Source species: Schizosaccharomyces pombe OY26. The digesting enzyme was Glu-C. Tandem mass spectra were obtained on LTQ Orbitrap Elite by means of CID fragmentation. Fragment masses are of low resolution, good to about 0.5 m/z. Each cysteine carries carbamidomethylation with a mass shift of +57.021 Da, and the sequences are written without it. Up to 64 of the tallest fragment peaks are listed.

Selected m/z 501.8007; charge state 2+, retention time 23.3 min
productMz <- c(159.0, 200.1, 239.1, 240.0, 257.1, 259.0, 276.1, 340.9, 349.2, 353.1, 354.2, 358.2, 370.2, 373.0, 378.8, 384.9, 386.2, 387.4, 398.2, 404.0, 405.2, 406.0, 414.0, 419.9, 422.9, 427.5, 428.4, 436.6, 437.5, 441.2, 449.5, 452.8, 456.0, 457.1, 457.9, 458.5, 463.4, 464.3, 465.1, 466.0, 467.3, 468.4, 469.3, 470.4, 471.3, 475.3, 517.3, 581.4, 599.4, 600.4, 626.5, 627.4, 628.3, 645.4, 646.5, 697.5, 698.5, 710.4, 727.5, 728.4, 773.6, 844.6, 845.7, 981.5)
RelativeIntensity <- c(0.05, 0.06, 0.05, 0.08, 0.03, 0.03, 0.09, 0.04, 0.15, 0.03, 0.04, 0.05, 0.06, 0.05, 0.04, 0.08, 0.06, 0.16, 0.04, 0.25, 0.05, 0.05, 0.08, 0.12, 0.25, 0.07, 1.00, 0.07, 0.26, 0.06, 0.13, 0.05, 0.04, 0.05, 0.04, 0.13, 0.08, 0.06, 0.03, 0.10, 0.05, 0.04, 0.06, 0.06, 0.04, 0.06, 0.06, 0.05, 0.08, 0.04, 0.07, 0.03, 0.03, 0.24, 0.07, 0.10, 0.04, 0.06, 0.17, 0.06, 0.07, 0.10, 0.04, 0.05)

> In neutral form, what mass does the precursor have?
From (m/z − 1.00728) × 2 we get 1001.587 Da.

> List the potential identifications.
SAAKKLQKE
Certainty: confident

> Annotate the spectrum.
276.1 [y2], 358.2 [b4], 386.2 [y3-H2O], 387.4 [y6^2], 422.9 [y7^2], 428.4 [b8^2], 449.5 [y8-H2O^2], 458.5 [y8^2], 469.3 [b5-NH3], 517.3 [y4], 581.4 [b6-H2O], 599.4 [b6], 600.4 [b6 isotope], 645.4 [y5], 646.5 [y5 isotope], 710.4 [b7-NH3], 727.5 [b7], 728.4 [b7 isotope], 773.6 [y6], 844.6 [y7], 845.7 [y7 isotope]

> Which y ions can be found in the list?
y2, y4, y5, y6, y7 and y8.